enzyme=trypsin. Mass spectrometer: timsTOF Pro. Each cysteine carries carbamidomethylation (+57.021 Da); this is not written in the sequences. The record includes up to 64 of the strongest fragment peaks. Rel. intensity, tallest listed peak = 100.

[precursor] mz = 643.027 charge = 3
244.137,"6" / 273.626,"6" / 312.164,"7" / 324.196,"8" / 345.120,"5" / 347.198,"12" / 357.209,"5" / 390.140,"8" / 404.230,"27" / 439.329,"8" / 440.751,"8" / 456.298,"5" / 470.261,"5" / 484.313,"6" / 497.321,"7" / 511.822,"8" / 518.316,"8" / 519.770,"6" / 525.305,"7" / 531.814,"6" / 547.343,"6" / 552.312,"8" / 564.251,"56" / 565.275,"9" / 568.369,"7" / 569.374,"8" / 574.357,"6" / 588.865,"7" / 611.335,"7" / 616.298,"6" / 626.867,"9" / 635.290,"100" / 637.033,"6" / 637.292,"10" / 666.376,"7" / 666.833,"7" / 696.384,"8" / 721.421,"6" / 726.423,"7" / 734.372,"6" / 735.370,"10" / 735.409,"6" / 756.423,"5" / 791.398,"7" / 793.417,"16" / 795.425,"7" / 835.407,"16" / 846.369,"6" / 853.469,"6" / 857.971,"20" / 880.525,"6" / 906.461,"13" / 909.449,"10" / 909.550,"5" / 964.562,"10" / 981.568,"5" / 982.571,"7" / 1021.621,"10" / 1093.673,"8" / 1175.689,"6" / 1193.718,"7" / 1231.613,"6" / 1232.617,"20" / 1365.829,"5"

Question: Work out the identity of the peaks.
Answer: 273.626 y(5)-H2O++ | 347.198 y(3) | 390.140 internal-ACGT | 404.230 y(4) | 484.313 internal-IELK | 564.251 y(5) | 568.369 b(5) | 616.298 y(12)++ | 635.290 y(6) | 637.033 parent-H2O+++ | 734.372 y(7) | 835.407 y(8) | 857.971 y(16)++ | 906.461 y(9) | 1021.621 b(9) | 1175.689 b(11)-H2O | 1193.718 b(11) | 1231.613 y(12)

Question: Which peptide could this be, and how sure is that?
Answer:
  VLIELKPDIATVACGTAR (confident)

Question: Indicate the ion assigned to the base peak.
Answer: The peak at m/z 635.290 is the ion y(6), which here means the last 6 residues (ACGTAR), charge 1+.

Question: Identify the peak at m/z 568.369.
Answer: It is b(5) at m/z 568.369: the first 5 residues (VLIEL), charge 1+.